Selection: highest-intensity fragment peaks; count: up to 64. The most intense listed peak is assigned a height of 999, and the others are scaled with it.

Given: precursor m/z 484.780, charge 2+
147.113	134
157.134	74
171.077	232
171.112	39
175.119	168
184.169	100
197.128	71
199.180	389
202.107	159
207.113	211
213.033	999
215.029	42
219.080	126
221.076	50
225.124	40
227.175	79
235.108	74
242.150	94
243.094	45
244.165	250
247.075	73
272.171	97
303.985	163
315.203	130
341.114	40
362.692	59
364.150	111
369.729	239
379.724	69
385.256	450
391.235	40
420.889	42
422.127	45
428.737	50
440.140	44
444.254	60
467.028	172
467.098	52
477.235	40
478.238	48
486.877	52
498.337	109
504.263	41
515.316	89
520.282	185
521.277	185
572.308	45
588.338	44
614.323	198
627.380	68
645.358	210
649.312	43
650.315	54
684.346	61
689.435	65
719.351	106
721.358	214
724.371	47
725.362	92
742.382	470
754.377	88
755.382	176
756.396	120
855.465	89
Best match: IIQNDPLR, probability 98%
Modifications: none
Explained intensity: 25%
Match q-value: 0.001
Protein: Arachidonate--CoA ligase (slc27a4, Q567D7)
Residues: 451-458
Taxon: Danio rerio
Order not fixed by the main ion series: N4-D5, P6-L7
Peaks accounted for:
- y1, 175.119
- a2, 199.180
- b2, 227.175
- y6-H2O^2, 362.692
- y3, 385.256
- y5, 614.323
- y6-H2O, 724.371
- y6-NH3, 725.362
- y6, 742.382
- y7, 855.465

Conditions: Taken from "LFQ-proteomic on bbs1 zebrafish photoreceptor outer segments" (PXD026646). The sample was sourced from Danio rerio. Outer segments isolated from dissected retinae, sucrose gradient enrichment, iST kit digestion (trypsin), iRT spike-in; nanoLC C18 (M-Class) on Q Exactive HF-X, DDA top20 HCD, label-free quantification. Experimental condition: material: photoreceptor outer segments (retina); genotype: bbs1 knockout; time: adult, 5 months; extract: sucrose gradient enriched outer segments. Cleavage enzyme: trypsin. The experiment used HCD for fragmentation.